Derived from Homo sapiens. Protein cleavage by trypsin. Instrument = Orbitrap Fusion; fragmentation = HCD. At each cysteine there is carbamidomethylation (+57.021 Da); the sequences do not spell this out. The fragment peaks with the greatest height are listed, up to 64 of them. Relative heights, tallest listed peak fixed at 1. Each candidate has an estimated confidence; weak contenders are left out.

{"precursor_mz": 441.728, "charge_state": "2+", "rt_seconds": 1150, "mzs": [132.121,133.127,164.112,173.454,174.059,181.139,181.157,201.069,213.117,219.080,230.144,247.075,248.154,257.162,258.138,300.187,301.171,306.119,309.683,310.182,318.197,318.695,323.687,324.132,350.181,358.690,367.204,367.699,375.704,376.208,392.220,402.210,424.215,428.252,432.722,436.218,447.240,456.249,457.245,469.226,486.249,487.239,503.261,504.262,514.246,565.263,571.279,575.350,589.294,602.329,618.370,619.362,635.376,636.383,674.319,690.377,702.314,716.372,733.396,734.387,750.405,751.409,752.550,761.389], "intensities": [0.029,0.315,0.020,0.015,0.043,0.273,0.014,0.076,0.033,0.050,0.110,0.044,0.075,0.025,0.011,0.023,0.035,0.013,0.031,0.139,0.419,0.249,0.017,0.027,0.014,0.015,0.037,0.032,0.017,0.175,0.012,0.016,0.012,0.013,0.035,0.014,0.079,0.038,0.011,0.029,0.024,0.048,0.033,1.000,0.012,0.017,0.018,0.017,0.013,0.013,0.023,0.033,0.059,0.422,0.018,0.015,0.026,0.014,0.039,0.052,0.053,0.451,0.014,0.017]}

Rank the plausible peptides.
MDK[Label:2H(4)]GEHR[Label:13C(6)] (0.99)

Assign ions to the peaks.
y1-NH3: 164.112
y1: 181.139
a2: 219.080
b2: 247.075
int. DK[Label:2H(4)]: 248.154
y2-H2O: 300.187
y2-NH3: 301.171
int. GEH-H2O: 306.119
y5-NH3++: 310.182
y2: 318.197
y5++: 318.695
int. GEH: 324.132
y6-H2O++: 367.204
y6-NH3++: 367.699
y6++: 376.208
precursor-H2O++: 432.722
b4: 436.218
y3: 447.240
int. K[Label:2H(4)]GEH: 456.249
y4-H2O: 486.249
y4-NH3: 487.239
y4: 504.262
b5: 565.263
y5-H2O: 618.370
y5-NH3: 619.362
y5: 636.383
a6: 674.319
b6: 702.314
y6-H2O: 733.396
y6-NH3: 734.387
y6: 751.409

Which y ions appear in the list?
y1, y2, y3, y4, y5 and y6.